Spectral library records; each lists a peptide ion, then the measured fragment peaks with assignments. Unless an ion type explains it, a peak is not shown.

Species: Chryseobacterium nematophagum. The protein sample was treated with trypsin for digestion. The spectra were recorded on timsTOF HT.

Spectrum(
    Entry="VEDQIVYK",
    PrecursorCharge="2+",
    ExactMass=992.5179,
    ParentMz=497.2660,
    ms2=[
    (894.457,89,"y7"),
    (876.450,8,"y7-H2O"),
    (765.415,100,"y6"),
    (748.394,4,"y6-NH3"),
    (650.386,7,"y5"),
    (633.359,3,"y5-NH3"),
    (585.284,8,"b5"),
    (567.280,7,"b5-H2O"),
    (522.328,11,"y4"),
    (486.221,14,"int(EDQI)"),
    (472.206,10,"b4"),
    (409.245,15,"y3"),
    (373.134,9,"int(EDQ)"),
    (357.178,8,"int(DQI)"),
    (355.126,5,"int(EDQ-H2O)"),
    (310.173,5,"y2"),
    (245.076,3,"int(ED)")
]
)
P(correct): 99%